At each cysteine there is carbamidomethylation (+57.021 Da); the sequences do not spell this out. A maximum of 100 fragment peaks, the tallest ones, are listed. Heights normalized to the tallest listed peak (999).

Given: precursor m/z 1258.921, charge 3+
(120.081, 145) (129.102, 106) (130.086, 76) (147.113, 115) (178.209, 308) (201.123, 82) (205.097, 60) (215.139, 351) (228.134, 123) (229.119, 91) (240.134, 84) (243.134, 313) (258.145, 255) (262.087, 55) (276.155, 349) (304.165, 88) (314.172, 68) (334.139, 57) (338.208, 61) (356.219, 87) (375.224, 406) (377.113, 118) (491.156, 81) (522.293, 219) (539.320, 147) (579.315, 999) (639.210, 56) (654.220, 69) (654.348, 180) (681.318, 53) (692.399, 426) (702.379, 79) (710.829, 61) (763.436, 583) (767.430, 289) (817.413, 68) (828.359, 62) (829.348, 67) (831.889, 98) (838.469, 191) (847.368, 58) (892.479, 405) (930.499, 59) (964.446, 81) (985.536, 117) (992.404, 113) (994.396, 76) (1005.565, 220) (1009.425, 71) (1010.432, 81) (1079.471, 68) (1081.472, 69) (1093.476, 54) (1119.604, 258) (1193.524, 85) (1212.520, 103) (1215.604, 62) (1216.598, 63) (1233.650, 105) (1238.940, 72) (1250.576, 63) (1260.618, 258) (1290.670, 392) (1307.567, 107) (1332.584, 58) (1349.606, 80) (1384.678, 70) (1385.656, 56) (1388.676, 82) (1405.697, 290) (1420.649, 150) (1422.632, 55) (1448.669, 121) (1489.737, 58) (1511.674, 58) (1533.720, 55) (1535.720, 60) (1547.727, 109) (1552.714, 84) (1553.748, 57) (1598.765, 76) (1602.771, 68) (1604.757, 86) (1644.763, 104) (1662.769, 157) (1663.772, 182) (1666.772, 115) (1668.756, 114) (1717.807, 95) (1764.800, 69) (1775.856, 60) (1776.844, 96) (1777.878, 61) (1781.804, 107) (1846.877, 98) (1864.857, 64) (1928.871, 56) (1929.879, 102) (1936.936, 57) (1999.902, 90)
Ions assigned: {"147.11": "y1", "276.16": "y2", "375.22": "y3", "522.29": "y4", "579.32": "y5", "692.40": "y6", "763.44": "y7", "892.48": "y8", "1005.57": "y9", "1119.60": "y10", "1233.65": "y11", "1290.67": "y12", "1405.70": "y13", "1666.77": "y15", "1781.80": "y16", "1928.87": "y17", "1999.90": "y18", "243.13": "b2", "356.22": "b3", "1009.43": "b8", "1349.61": "b11", "1448.67": "b12", "1662.77": "b14", "831.89": "b14^2", "1775.86": "b15", "1846.88": "b16", "129.10": "y1-H2O", "130.09": "y1-NH3", "258.15": "y2-H2O", "1388.68": "y13-NH3", "1602.77": "y15-CH4SO", "1717.81": "y16-CH4SO", "1864.86": "y17-CH4SO", "338.21": "b3-H2O", "681.32": "b6-H2O", "828.36": "b7-H2O", "829.35": "b7-NH3", "992.40": "b8-NH3", "1332.58": "b11-NH3", "1384.68": "b12-CH4SO", "1598.77": "b14-CH4SO", "1644.76": "b14-H2O", "215.14": "a2", "201.12": "int(DI-CO)", "205.10": "int(GF)", "228.13": "int(IN)", "229.12": "int(DI)", "262.09": "int(NM(+15.99))", "304.17": "int(GFV)", "314.17": "int(DVV)", "334.14": "int(AFD)", "377.11": "int(NDM(+15.99))", "491.16": "int(NNDM(+15.99))", "539.32": "int(PKDVV)", "654.35": "int(PKDVVD)", "120.08": "Imm-F", "1010.43": "b8 M+1", "1663.77": "b14 M+1", "1776.84": "b15 M+1", "1929.88": "y17 M+1"}
Best hit: EIINNDM(+15.99)YPKDVVDIAFDNM(+15.99)DGNNLEALGFVEK
Estimated confidence: 0.99
Could also be: n/a
Mods: oxidation on M7 and oxidation on M20
Monoisotopic mass: 3773.7441 Da
Bonds covered: 23 of 32
Order not shown by the fragments: E1-I2, N4-Y8, P9-D11, V13-D14, N19-M20

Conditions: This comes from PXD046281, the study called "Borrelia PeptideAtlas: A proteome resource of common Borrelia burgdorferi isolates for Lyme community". Species sampled: Borreliella burgdorferi. The sample: run type: fraction series; strain: B31-5A4; extract: total proteome, high pH reversed-phase fractionation; fraction: fraction 2.